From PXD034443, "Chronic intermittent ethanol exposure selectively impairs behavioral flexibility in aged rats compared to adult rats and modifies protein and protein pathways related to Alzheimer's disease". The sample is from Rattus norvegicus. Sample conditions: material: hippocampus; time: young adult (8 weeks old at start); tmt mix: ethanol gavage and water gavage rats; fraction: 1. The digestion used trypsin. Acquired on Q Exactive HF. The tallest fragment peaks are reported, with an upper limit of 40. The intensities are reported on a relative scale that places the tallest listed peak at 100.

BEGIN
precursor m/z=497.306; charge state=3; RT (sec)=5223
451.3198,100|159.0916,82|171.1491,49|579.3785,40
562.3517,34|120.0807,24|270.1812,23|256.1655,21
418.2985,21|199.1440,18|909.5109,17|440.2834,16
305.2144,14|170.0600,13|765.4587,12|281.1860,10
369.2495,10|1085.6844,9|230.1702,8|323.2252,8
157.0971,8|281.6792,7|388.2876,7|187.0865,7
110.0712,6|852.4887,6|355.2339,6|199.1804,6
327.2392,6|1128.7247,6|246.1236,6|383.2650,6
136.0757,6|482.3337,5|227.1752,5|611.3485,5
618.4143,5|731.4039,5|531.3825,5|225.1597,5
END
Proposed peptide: VVGVLLGSWQK[TMTpro]
Certainty: 99%
Calculated mass: 1488.8989 Da | Protein: Proteasome 26S subunit, non-ATPase 7 (Psmd7, D4AEH3) | Residues: 35-45 | Protein's organism: Rattus norvegicus
Explained peaks: [(157.0971, "internal VG"), (159.0916, "imm. W"), (171.1491, "a2"), (199.1440, "b2"), (199.1804, "internal LL-28"), (227.1752, "internal LL"), (256.1655, "b3"), (270.1812, "internal GVL"), (281.6792, "y2-17^2"), (305.2144, "intact tag"), (327.2392, "a4"), (355.2339, "b4"), (369.2495, "internal VGVL"), (383.2650, "internal GVLL"), (451.3198, "y1"), (562.3517, "y2-17"), (579.3785, "y2"), (765.4587, "y3"), (852.4887, "y4"), (909.5109, "y5")]